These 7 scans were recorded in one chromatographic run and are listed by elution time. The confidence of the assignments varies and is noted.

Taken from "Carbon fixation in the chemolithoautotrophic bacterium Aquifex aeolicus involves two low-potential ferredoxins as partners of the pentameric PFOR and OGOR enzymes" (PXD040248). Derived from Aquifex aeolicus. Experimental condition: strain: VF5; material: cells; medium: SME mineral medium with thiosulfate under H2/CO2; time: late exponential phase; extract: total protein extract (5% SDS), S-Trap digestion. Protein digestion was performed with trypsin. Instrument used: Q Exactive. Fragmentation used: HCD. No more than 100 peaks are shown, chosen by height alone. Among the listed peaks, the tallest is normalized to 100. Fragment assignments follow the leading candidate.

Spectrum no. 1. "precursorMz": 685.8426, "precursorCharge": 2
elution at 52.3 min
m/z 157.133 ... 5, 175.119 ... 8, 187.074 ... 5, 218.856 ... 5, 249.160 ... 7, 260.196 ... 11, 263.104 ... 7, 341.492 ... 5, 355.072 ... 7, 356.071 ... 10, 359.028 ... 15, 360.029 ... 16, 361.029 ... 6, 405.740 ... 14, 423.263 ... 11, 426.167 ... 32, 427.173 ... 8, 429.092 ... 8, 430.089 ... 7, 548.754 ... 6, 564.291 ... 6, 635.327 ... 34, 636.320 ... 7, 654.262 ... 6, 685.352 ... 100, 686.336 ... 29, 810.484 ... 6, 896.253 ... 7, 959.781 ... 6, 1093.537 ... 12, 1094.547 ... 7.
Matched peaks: no ion series assigned
Peptide candidates: not identified

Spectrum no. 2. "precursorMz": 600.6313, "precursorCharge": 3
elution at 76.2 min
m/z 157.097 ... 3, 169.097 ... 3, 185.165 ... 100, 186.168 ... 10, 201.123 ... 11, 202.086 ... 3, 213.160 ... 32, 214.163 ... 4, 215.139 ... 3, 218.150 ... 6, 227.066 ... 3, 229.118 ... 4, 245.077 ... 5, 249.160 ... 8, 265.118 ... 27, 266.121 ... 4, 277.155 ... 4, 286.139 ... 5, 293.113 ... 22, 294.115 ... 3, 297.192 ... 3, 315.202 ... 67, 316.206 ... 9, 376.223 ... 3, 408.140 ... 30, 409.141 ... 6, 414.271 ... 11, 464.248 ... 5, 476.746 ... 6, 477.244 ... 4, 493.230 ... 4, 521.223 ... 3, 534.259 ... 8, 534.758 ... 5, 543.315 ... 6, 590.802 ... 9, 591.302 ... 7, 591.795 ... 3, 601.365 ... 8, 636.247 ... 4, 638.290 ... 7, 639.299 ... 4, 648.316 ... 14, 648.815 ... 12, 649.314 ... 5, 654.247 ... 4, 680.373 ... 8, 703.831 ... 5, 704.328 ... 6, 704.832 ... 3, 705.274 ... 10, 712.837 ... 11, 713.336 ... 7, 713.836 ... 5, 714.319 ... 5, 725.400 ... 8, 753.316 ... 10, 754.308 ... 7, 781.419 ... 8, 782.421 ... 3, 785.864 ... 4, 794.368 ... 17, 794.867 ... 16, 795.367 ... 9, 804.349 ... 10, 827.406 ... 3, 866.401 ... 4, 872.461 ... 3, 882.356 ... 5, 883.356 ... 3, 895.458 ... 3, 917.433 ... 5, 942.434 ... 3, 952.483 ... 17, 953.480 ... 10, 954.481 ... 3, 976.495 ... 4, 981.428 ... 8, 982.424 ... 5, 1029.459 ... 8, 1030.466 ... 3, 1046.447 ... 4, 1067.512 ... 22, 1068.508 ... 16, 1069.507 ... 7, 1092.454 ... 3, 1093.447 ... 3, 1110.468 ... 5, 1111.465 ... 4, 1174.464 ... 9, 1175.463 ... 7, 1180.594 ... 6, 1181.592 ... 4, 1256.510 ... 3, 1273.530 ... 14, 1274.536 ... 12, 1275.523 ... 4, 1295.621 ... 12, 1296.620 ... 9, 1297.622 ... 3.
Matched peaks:
a2+	201.123
y2+	218.150
b2+	229.118
y4-NH3+	493.230
y9++	590.802
y9++ isotope	591.302
b7-NH3+	917.433
y9+	1180.594
y9+ isotope	1181.592
Peptide candidates: {"VEEVYKWNLEYEAK": "unlikely, 30%"}

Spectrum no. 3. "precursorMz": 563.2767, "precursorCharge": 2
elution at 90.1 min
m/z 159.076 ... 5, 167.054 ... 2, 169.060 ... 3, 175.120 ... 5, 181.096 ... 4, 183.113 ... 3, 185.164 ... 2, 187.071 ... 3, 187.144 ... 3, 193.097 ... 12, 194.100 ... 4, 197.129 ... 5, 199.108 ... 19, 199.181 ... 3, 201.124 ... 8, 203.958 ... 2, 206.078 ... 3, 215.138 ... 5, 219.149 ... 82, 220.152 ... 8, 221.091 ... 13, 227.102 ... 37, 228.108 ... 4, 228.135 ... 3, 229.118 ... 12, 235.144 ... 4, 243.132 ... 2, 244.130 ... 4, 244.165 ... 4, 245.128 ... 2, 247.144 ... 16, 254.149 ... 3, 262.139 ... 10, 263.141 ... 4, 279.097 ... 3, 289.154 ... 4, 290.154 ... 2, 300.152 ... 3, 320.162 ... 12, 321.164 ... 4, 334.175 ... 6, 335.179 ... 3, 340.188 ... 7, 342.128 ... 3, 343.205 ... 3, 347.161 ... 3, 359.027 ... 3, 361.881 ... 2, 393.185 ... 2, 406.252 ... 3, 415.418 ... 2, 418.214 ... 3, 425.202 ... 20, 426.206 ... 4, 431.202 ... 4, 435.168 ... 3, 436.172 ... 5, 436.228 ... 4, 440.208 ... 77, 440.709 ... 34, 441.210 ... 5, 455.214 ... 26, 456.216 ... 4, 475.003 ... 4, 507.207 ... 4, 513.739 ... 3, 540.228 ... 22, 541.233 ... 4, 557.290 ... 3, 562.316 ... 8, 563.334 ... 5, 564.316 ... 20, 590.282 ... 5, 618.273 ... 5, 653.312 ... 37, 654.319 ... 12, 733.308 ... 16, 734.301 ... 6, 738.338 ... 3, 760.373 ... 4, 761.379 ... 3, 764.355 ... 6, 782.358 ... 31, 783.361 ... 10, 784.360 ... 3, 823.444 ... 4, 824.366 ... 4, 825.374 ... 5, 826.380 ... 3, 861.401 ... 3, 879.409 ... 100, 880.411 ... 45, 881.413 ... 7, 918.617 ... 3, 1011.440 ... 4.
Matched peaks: no ion series assigned
Peptide candidates: no reliable match

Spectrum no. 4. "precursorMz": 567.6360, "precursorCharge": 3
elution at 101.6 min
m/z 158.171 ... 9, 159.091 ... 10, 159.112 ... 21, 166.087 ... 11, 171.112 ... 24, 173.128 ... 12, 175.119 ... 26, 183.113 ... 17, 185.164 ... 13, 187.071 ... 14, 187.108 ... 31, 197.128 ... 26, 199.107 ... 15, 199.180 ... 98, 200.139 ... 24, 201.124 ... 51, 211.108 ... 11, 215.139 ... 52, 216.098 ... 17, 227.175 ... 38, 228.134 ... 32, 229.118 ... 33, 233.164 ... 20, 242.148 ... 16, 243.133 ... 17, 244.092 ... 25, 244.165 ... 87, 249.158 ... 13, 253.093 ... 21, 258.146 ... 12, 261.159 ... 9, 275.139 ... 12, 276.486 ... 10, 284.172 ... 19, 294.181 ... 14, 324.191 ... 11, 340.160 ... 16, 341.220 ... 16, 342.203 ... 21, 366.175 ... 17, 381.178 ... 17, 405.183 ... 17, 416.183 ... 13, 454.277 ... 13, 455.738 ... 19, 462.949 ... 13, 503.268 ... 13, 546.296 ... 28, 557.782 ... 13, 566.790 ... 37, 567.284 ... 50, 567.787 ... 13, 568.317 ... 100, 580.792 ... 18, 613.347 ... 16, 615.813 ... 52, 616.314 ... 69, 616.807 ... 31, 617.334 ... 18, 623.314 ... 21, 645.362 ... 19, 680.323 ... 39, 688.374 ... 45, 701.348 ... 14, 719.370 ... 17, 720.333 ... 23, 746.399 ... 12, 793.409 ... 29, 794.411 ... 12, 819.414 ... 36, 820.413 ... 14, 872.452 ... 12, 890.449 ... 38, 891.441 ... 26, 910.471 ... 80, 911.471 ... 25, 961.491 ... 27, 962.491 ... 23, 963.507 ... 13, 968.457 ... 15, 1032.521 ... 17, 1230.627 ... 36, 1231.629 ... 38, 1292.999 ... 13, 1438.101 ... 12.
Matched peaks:
a2+	199.180
b2+	227.175
y2+	284.172
b3-NH3+	324.191
b3+	341.220
y4+	454.277
y12++	615.813
y12++ isotope	616.314
y5+	617.334
y6+	688.374
b8-NH3+	793.409
b8-NH3+ isotope	794.411
y7+	819.414
y7+ isotope	820.413
y8+	890.449
y9+	961.491
y9+ isotope	962.491
y10+	1032.521
y12+	1230.627
y12+ isotope	1231.629
Peptide candidates: {"ILNEPTAAAMAYGLHK via the M+1 peak": "probable, 90%"}
Molecular formula: C76H122N20O22S | Stretches of unproven order: P5-T6, G13-L14, H15-K16

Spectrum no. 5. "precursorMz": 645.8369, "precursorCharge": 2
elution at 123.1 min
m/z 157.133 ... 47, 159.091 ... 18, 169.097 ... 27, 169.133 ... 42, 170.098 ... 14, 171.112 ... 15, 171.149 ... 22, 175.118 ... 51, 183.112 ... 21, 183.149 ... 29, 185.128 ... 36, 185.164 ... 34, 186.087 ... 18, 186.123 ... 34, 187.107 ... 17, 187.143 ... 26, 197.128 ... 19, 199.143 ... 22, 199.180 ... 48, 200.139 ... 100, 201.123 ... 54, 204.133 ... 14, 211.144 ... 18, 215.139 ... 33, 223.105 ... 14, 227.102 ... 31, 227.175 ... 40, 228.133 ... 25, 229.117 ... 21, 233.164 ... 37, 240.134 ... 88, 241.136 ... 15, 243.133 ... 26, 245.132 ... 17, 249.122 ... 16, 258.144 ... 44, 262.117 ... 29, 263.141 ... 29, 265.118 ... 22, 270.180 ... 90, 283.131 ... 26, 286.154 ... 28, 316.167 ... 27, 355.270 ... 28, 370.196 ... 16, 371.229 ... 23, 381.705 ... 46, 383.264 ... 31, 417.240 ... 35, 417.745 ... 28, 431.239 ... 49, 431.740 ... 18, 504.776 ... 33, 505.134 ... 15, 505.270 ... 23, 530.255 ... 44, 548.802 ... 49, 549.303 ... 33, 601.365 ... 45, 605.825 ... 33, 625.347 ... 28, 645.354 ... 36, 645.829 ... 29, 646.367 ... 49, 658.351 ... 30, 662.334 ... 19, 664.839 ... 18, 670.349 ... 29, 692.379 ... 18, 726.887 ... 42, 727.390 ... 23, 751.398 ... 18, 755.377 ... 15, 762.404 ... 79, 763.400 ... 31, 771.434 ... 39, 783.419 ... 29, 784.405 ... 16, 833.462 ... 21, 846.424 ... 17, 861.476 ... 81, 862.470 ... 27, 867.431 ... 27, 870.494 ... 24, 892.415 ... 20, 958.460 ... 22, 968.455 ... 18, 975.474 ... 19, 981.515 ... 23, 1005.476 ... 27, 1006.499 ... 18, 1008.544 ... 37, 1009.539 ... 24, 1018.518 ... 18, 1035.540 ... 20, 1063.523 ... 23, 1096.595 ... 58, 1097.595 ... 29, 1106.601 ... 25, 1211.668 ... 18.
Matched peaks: no ion series assigned
Peptide candidates: no reliable match
Seems to contain ions of: GSLIILENPEVLKPEER [z=3] - y1+ 175.118, b3+ 258.144, b4+ 371.229, y4+ 530.255, y5+ 658.351, y6+ 771.434, y9+ 1096.595

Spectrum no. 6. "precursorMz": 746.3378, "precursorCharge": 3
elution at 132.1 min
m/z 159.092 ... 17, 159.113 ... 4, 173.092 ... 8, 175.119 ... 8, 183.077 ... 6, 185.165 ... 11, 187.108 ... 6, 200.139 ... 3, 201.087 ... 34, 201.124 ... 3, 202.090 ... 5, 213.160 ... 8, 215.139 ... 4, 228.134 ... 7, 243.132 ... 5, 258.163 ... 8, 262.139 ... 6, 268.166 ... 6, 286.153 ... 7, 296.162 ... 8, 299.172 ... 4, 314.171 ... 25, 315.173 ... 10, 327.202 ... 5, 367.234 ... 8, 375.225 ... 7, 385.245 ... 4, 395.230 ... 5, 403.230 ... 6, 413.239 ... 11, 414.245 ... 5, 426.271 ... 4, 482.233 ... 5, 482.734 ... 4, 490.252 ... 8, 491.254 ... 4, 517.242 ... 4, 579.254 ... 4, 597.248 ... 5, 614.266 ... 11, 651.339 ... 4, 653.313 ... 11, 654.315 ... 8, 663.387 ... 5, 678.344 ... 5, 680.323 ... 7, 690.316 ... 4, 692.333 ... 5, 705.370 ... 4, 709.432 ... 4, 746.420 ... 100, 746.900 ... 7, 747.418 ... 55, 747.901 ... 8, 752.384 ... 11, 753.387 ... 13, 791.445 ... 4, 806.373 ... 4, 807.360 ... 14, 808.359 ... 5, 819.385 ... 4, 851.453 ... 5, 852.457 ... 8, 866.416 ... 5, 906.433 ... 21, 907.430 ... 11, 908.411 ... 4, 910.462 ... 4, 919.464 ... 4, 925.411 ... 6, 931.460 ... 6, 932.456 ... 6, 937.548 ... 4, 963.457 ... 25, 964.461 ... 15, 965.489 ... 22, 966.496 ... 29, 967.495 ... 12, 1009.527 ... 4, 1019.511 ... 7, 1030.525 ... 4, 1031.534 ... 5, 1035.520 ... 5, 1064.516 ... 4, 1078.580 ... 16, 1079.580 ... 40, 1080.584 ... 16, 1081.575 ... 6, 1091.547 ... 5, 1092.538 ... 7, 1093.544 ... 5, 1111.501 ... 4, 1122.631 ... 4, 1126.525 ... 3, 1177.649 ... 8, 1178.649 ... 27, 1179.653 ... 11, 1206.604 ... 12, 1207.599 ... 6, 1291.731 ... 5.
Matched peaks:
imm(W)	159.092
y8++	482.233
y8++ isotope	482.734
b5-NH3+	597.248
b5+	614.266
y6+	680.323
y7+	866.416
b8+	925.411
y8+	963.457
y8+ isotope	964.461
b9+	1111.501
y9+	1126.525
Peptide candidates: {"QHAYNPVDWYPWGEEAFK": "possible, 50%"}
Another precursor seems to contribute: EAIVINVVYDIDK [z=2] - b2+ 201.087, y2+ 262.139, b3+ 314.171, y3+ 375.225, b4+ 413.239, y4+ 490.252, y5+ 653.313, y6+ 752.384, y7+ 851.453, y8+ 965.489, y9+ 1078.580, y10+ 1177.649

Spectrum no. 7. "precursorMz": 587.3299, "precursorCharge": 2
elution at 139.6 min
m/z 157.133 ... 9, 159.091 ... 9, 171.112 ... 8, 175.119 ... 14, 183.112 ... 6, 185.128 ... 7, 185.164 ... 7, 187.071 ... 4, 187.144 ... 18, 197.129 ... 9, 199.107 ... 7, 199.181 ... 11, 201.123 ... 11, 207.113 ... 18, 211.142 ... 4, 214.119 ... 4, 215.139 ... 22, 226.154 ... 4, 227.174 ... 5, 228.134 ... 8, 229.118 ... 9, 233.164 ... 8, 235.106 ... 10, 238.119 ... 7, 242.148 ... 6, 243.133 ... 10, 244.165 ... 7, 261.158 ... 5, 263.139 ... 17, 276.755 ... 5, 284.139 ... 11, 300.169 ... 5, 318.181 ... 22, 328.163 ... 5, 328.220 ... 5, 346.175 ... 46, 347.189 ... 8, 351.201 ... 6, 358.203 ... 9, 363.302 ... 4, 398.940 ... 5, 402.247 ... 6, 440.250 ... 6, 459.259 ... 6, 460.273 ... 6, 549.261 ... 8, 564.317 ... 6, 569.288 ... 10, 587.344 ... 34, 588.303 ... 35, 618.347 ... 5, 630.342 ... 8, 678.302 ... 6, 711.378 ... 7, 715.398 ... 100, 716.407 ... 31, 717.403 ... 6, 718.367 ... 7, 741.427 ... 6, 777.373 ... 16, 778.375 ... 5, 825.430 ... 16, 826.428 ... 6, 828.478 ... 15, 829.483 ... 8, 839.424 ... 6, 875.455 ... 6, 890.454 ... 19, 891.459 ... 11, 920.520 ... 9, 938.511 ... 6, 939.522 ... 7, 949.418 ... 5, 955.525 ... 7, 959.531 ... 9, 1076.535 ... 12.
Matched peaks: no ion series assigned
Peptide candidates: no reliable match